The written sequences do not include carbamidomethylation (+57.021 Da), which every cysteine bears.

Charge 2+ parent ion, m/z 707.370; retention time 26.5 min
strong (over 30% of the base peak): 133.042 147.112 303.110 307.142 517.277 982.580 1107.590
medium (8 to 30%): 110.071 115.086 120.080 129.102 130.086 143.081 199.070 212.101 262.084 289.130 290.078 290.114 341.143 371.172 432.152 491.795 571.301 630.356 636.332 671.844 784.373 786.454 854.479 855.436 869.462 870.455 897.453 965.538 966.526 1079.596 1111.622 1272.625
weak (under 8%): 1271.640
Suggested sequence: AACEPVRIPLCK - 99%
Calculated mass: 1412.7268 Da | Explained intensity: 83% | Cleavages seen: 9 of 11 | Source protein: Secreted frizzled-related protein 3 (FRZB, Q92765) | Organism: Homo sapiens | Observed mass: 1412.725 Da | Residues the ladder does not order: P5-V6, P9-L10
Fragment assignments:
* 982.580 = y8
* 307.142 = y2
* 133.042 = Imm-C(cam)
* 303.110 = b3
* 517.277 = y4
* 147.112 = y1
* 1107.590 = b10
* 1079.596 = a10
* 290.078 = int(CE)
* 129.102 = y1-H2O
* 636.332 = y10 2+
* 1111.622 = y9
* 897.453 = b8
* 869.462 = a8
* 784.373 = b7
* 491.795 = y8 2+
* 130.086 = y1-NH3
* 115.086 = a2
* 143.081 = b2
* 289.130 = y2-H2O
* 262.084 = int(CE-CO)
* 671.844 = y11 2+
* 432.152 = b4
* 290.114 = y2-NH3
* 786.454 = y6
* 630.356 = y5
* 371.172 = int(PLC)

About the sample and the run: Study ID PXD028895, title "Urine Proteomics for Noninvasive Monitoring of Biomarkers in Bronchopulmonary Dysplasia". Sample source (organism): Homo sapiens. Conditions of this sample: material: urine; time: within 72 hours of birth; extract: MStern Blotting tryptic digest. Protease for the digest: trypsin. The mass spectrometer used was Q Exactive, with HCD as the fragmentation method.